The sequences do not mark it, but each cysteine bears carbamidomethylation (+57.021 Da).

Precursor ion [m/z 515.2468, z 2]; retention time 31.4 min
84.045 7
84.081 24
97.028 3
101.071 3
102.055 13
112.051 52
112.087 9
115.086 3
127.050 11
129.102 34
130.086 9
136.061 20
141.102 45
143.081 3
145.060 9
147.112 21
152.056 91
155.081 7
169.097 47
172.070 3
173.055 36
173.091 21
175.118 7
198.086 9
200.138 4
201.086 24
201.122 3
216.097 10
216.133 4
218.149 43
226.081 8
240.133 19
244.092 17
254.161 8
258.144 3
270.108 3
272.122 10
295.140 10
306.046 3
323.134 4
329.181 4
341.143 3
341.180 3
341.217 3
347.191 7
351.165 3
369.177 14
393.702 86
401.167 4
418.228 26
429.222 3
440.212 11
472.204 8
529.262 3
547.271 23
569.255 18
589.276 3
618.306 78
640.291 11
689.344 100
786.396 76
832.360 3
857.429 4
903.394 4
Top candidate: GDAPAAEAEAK [99%]
Error: +1.5 ppm | Explained intensity: 75% | Bond coverage: 9 of 10 | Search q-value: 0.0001 | Taxon: Rattus norvegicus | Precursor neutral mass: 1028.479 Da | Order not shown by the fragments: G1-D2
Marked peaks: 147.112 (y1), 218.149 (y2), 347.191 (y3), 418.228 (y4), 547.271 (y5), 618.306 (y6), 689.344 (y7), 786.396 (y8), 393.702 (y8++), 857.429 (y9), 429.222 (y9++), 173.055 (b2), 244.092 (b3), 341.143 (b4), 129.102 (y1-H2O), 130.086 (y1-NH3), 200.138 (y2-H2O), 201.122 (y2-NH3), 329.181 (y3-H2O), 529.262 (y5-H2O), 226.081 (b3-H2O), 323.134 (b4-H2O), 145.060 (a2), 216.097 (a3), 115.086 (int AA-CO), 141.102 (int AP-CO), 143.081 (int AA), 169.097 (int AP), 173.091 (int AE-CO), 201.086 (int AE), 240.133 (int APA), 272.122 (int AAE), 369.177 (int PAAE), 401.167 (int AEAE), 440.212 (int PAAEA), 569.255 (int PAAEAE), 84.045 (imm(E-H2O)), 84.081 (imm(K-NH3)), 102.055 (imm(E))

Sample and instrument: Species listed for the study: Macaca mulatta and Rattus norvegicus. The study develops an antibody-free, single-shot LC-MS/MS method to profile phosphorylation across the whole heat-stable tau protein, first in young versus aged rat frontal cortex and then in rhesus macaque prefrontal cortex. Macaques of different ages, young (<18 years) and aged (>18 years), including an aged animal with known low tau phosphorylation, were analysed. Each sample was run as total lysate and after TiO2 phosphopeptide enrichment, using either DTT or TCEP reduction. enzyme=trypsin. Run on Q Exactive.